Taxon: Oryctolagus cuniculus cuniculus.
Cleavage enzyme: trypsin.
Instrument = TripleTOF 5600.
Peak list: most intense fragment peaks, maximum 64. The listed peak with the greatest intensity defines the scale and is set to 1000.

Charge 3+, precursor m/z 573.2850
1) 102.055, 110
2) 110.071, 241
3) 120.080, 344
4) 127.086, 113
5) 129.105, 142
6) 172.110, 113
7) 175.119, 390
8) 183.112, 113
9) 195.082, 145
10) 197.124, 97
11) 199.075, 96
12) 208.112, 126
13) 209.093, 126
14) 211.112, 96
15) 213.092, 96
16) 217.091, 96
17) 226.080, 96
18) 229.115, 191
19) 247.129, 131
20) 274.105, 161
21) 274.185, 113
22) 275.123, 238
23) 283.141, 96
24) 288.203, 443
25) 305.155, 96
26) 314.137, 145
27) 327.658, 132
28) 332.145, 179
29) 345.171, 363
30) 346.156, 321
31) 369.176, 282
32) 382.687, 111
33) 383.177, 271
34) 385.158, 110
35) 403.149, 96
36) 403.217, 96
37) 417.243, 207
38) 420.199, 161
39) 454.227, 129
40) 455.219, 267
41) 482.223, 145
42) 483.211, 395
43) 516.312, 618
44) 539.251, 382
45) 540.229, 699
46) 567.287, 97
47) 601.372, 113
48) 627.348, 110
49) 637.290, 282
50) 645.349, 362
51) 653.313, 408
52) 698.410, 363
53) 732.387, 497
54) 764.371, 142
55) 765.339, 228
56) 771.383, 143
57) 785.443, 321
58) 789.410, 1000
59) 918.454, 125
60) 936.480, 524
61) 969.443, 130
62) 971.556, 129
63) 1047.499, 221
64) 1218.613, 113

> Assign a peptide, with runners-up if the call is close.
QPHHGPQFGSEVELR
Reliability: very high

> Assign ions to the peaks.
E immonium 102.055
H immonium 110.071
F immonium 120.080
y1 175.119
b2-H2O 208.112
b2-NH3 209.093
HH-CO internal 247.129
GSE internal 274.105
HH internal 275.123
GPQ internal 283.141
y2 288.203
b6(2+) 327.658
HHG internal 332.145
b3-H2O 345.171
b3-NH3 346.156
b7-H2O(2+) 382.687
b7-NH3(2+) 383.177
y3 417.243
HGPQ internal 420.199
b4-H2O 482.223
b4-NH3 483.211
y4 516.312
b5-H2O 539.251
b5-NH3 540.229
precursor-H2O(3+) 567.287
y5-H2O 627.348
b6-NH3 637.290
y5 645.349
y6 732.387
b7-NH3 765.339
y7 789.410
y8-H2O 918.454
y8 936.480
b9-NH3 969.443
y9-NH3 1047.499
y11 1218.613

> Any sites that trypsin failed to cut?
No missed cleavages.

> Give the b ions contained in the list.
b6.

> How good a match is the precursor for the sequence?
That is an error of 0.0 ppm, since the calculated m/z is 573.2850.